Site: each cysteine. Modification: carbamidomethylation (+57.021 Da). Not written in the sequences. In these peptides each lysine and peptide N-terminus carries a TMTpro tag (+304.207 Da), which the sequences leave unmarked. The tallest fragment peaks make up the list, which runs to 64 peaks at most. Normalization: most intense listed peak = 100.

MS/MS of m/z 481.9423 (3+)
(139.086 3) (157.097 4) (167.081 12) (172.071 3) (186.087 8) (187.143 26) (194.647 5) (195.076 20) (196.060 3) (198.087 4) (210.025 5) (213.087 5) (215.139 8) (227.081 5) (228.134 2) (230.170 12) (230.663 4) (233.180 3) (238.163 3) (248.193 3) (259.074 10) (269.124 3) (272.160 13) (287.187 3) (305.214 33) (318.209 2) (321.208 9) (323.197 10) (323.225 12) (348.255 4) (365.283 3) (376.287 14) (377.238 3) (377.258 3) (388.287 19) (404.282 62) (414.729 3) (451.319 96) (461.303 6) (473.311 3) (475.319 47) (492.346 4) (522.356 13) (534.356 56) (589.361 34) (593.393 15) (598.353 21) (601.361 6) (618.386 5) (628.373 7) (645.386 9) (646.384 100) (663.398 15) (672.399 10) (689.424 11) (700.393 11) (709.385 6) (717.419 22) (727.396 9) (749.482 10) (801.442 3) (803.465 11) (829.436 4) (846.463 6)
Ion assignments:
- y1 +K, 451.319
- y2 +M(ox), 598.353
- y3 +E, 727.396
- b1 +V, 404.282
- b2 +A, 475.319
- b3 +N, 589.361
- b4 +G, 646.384
- b5 +A, 717.419
- b6 +E, 846.463
- y2-CH4SO, 534.356
- y3-CH4SO, 663.398
- y3-H2O, 709.385
- b4-H2O, 628.373
- b5-NH3, 700.393
- b6-NH3, 829.436
- a1, 376.287
- a4, 618.386
- a5, 689.424
- internal-NG, 172.071
- internal-AN, 186.087
- tag ion, 305.214
Best hit: VANGAEM(ox)K
Reliability: secure
Competing matches: none in contention
Modified residues: oxidation on M7; Chemical formula: C49[13C]14H108N12[15N]4O19S; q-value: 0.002; Taxon: Rattus norvegicus; Neutral mass: 1442.805 Da; Order not fixed by the main ion series: none

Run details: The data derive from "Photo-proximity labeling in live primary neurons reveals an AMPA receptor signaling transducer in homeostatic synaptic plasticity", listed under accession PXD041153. The sample originates from Rattus norvegicus. Sample conditions: material: primary neurons. Enzyme used for proteolysis: trypsin. The mass spectrometer used for acquisition was Orbitrap Exploris 480. The peak lists were processed by MaxQuant, which moves fragments of known charge to their 1+ m/z.